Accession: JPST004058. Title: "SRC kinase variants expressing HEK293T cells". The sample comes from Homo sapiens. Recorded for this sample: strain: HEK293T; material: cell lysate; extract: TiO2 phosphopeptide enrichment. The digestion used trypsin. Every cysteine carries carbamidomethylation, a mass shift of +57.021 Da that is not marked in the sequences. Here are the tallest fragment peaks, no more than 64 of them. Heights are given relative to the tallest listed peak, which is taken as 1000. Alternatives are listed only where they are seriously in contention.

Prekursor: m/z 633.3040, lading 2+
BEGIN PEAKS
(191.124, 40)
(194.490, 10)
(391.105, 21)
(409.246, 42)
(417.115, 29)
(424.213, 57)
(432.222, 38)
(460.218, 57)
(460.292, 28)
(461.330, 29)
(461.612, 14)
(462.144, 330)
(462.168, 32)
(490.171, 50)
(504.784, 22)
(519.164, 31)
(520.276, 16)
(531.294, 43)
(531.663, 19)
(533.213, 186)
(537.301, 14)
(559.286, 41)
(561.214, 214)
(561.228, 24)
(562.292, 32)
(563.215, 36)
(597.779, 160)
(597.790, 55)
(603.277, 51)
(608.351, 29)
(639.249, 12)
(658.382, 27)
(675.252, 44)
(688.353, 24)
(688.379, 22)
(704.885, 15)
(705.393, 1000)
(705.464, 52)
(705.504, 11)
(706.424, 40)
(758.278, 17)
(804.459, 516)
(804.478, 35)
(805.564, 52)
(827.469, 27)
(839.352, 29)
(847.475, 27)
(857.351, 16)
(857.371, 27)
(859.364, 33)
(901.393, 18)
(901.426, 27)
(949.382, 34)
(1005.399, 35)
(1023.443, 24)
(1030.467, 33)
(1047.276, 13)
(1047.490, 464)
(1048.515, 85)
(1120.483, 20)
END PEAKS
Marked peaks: 409.246 (y3 +YVK); 537.301 (y4 +Q); 608.351 (y5 +A); 705.393 (y6 +P); 804.459 (y7 +V); 1047.490 (y8 +Y[+79.9663]); 597.779 (y9^2+ +F); 462.144 (b3 +AFY[+79.9663]); 561.214 (b4 +V); 857.351 (b7 +PAQ); 520.276 (y4-NH3); 688.379 (y6-NH3); 1030.467 (y8-NH3); 839.352 (b7-H2O); 533.213 (a4); 391.105 (internal-FY[+79.9663]); 460.218 (internal-PAQY); 490.171 (internal-FY[+79.9663]V); 559.286 (internal-PAQYV)
First choice: AFY[+79.9663]VPAQYVK
Conf.: 0.99
Mods: phosphorylation on Y3
Theoretical neutral mass: 1264.5893 Da
Matched intensity: 72%
Bond coverage: 7 of 9
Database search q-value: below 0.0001
Protein: Rho GTPase-activating protein 12 (ARHGAP12, Q8IWW6)
Position in protein: 61-70
Protein's organism: Homo sapiens
Observed mass: 1264.593 Da
Stretches of unproven order: Y8-K10